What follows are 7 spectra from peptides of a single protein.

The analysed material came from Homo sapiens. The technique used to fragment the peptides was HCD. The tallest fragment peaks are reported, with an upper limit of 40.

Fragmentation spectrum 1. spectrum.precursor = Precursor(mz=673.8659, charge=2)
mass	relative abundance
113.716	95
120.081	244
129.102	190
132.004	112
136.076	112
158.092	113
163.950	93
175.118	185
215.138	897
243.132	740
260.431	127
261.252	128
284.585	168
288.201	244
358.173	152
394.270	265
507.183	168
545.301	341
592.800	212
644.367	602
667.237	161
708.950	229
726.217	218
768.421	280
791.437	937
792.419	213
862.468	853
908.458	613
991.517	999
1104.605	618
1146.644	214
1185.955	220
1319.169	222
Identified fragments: 175.118 = y1, 288.201 = y2, 545.301 = y4, 644.367 = y5, 791.437 = y6, 862.468 = y7, 991.517 = y8, 1104.605 = y9, 243.132 = b2, 158.092 = y1-NH3, 215.138 = a2, 120.081 = imm F
Potential peptides:
* EIIEAFVQELR [0.99]

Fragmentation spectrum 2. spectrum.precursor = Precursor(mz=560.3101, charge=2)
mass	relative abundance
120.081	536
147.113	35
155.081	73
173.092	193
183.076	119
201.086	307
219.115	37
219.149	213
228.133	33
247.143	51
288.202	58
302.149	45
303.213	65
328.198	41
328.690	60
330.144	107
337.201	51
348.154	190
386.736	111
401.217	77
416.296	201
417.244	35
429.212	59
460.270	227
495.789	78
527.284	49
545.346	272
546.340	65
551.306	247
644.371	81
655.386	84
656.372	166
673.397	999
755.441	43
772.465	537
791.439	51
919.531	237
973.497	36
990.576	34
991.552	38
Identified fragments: 147.113 = y1, 303.213 = y2, 416.296 = y3, 673.397 = y5, 337.201 = y5++, 772.465 = y6, 386.736 = y6++, 919.531 = y7, 460.270 = y7++, 990.576 = y8, 495.789 = y8++, 201.086 = b2, 348.154 = b3, 655.386 = y5-H2O, 656.372 = y5-NH3, 328.198 = y5-H2O++, 328.690 = y5-NH3++, 755.441 = y6-NH3, 183.076 = b2-H2O, 330.144 = b3-H2O, 429.212 = b4-H2O, 173.092 = a2, 551.306 = precursor-H2O++, 219.149 = int(FV-CO), 228.133 = int(VQ), 247.143 = int(FV), 120.081 = imm F
Potential peptides:
* EAFVQELRK [0.99]

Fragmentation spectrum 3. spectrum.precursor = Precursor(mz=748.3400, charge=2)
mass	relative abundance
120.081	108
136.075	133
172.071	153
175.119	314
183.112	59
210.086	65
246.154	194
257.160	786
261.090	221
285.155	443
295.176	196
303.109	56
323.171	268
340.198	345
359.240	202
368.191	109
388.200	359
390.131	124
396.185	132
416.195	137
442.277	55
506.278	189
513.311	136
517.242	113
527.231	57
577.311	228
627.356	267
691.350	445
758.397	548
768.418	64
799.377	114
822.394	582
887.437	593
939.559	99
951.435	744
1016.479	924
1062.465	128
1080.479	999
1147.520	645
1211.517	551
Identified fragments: 175.119 = y1, 246.154 = y2, 359.240 = y3, 506.278 = y4, 577.311 = y5, 691.350 = y6, 822.394 = y7, 951.435 = y8, 1080.479 = y9, 1211.517 = y10, 172.071 = b3, 285.155 = b4, 416.195 = b5, 442.277 = y4-CH4SO, 513.311 = y5-CH4SO, 627.356 = y6-CH4SO, 758.397 = y7-CH4SO, 887.437 = y8-CH4SO, 1016.479 = y9-CH4SO, 1062.465 = y9-H2O, 1147.520 = y10-CH4SO, 527.231 = b6-H2O, 257.160 = a4, 388.200 = a5, 261.090 = int(ME), 390.131 = int(MEE)
Potential peptides:
* GGGLMEEMNAM[Oxidation]LAR [0.99]

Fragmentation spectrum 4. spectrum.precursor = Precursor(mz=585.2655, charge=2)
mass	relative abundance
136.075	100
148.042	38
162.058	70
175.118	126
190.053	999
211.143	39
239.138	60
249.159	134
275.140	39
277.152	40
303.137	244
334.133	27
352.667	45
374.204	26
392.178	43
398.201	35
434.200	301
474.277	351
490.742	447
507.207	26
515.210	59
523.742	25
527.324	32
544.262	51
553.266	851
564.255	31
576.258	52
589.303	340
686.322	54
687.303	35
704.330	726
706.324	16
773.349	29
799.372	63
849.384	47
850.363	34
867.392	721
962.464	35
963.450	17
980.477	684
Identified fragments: 175.118 = y1, 474.277 = y4, 589.303 = y5, 704.330 = y6, 352.667 = y6++, 867.392 = y7, 434.200 = y7++, 980.477 = y8, 490.742 = y8++, 190.053 = b1, 303.137 = b2, 686.322 = y6-H2O, 687.303 = y6-NH3, 849.384 = y7-H2O, 850.363 = y7-NH3, 962.464 = y8-H2O, 963.450 = y8-NH3, 239.138 = b2-CH4SO, 162.058 = a1, 275.140 = a2, 553.266 = precursor-CH4SO++, 576.258 = precursor-H2O++, 249.159 = int(LY-CO), 277.152 = int(LY), 392.178 = int(LYD), 507.207 = int(LYDD), 136.075 = imm Y
Potential peptides:
* [Acetyl]-M[Oxidation]LYDDGNKR [0.99]

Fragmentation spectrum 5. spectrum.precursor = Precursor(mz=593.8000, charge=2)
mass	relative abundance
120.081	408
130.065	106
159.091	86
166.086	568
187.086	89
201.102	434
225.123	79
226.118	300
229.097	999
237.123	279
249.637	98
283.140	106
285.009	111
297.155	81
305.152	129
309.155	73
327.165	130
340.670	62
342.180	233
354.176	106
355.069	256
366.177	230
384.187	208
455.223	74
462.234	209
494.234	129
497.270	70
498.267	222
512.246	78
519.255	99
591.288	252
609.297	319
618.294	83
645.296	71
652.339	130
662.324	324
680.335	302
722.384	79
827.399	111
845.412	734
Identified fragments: 166.086 = y1, 237.123 = y2, 462.234 = y4, 519.255 = y5, 845.412 = y9, 229.097 = b1, 342.180 = b2, 827.399 = y9-H2O, 201.102 = a1, 226.118 = int(PQ), 283.140 = int(GPQ), 297.155 = int(PQA), 327.165 = int(PAGT), 354.176 = int(GPQA), 384.187 = int(TGPQ), 120.081 = imm F, 159.091 = imm W
Potential peptides:
* [Acetyl]-WLPAGTGPQAF [0.99]

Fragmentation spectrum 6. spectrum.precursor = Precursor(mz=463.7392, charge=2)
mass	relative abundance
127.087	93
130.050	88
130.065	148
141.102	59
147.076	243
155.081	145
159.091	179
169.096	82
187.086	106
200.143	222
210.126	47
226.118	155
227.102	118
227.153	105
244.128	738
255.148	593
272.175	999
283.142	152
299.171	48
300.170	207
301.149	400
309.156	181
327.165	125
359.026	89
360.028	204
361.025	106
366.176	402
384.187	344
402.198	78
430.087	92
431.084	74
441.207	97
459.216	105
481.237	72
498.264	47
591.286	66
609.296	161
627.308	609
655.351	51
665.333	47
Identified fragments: 147.076 = y1, 244.128 = y2, 301.149 = y3, 402.198 = y4, 459.216 = y5, 627.308 = y7, 300.170 = b2, 130.050 = y1-NH3, 226.118 = y2-H2O, 227.102 = y2-NH3, 384.187 = y4-H2O, 441.207 = y5-H2O, 609.296 = y7-H2O, 665.333 = b7-H2O, 272.175 = a2, 127.087 = int(GP-CO), 141.102 = int(PA-CO), 155.081 = int(GP), 169.096 = int(PA), 327.165 = int(PAGT), 481.237 = int(PAGTGP), 159.091 = imm W
Potential peptides:
* WLPAGTGPQ [0.99]

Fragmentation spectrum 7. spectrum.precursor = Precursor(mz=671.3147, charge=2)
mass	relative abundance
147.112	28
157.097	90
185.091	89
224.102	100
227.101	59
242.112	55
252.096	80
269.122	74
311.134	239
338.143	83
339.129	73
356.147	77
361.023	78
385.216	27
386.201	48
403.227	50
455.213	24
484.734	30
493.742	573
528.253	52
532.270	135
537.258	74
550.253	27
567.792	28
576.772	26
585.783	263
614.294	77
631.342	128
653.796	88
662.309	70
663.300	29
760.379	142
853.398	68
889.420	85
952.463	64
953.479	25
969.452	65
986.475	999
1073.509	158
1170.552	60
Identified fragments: 147.112 = y1, 403.227 = y3, 532.270 = y4, 631.342 = y5, 760.379 = y6, 889.420 = y7, 986.475 = y8, 493.742 = y8++, 1073.509 = y9, 537.258 = y9++, 1170.552 = y10, 585.783 = y10++, 614.294 = y11++, 269.122 = b3, 385.216 = y3-H2O, 386.201 = y3-NH3, 969.452 = y8-NH3, 484.734 = y8-H2O++, 528.253 = y9-H2O++, 576.772 = y10-H2O++, 252.096 = b3-NH3, 338.143 = b4-H2O, 339.129 = b4-NH3, 662.309 = precursor-H2O++, 157.097 = int(PS-CO), 185.091 = int(PS), 224.102 = int(GPS-H2O), 227.101 = int(PE), 242.112 = int(GPS), 455.213 = int(PEEV)
Potential peptides:
* NGPSPEEVEQQK [0.99]

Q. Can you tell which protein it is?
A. Vasodilator-stimulated phosphoprotein (VASP, P50552).

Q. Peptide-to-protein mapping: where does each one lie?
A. MLYDDGNKR (14-22), WLPAGTGPQ (23-31), WLPAGTGPQAF (23-33), NGPSPEEVEQQK (131-142), GGGLMEEMNAMLAR (260-273), EIIEAFVQELR (365-375), EAFVQELRK (368-376).

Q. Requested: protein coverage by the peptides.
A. 15% of the sequence (58 out of 380 residues).